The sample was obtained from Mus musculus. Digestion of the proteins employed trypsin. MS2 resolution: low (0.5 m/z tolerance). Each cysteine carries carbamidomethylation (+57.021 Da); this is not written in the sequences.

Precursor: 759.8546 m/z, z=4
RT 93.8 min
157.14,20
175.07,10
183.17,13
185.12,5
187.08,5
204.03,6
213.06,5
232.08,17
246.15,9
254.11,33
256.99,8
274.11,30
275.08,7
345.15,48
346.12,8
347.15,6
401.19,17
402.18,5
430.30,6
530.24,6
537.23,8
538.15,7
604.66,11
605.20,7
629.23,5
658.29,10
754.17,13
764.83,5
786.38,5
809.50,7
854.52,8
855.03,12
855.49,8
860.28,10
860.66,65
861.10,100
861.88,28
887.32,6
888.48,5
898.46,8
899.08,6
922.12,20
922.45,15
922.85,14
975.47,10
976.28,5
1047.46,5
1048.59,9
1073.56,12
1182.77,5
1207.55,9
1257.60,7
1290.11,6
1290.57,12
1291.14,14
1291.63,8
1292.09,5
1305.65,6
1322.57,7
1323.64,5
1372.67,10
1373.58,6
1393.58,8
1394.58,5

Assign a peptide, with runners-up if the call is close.
LCAIPNLRENYGELADCCTKQEPER
Confidence: near certain, 99%

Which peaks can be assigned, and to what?
m/z 157.14: y1-18
m/z 175.07: y1
m/z 246.15: a2
m/z 274.11: b2
m/z 345.15: b3
m/z 401.19: y3
m/z 402.18: y3 13C
m/z 430.30: a4
m/z 530.24: y4
m/z 537.23: b5-18
m/z 658.29: y5
m/z 754.17: y12(2+)
m/z 786.38: y6
m/z 809.50: y13-18(2+)
m/z 860.66: y21(3+)
m/z 887.32: y7
m/z 922.12: y23(3+)
m/z 975.47: y24(3+)
m/z 1047.46: y8
m/z 1207.55: y9
m/z 1290.57: y21(2+)
m/z 1322.57: y10
m/z 1323.64: y10 13C
m/z 1393.58: y11
m/z 1394.58: y11 13C

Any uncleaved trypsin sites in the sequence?
2, on the C-terminal side of R8 and K20.

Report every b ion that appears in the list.
b2 and b3.

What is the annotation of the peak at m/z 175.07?
Ion y1 is the peak at m/z 175.07: the last residue (R), charge 1+.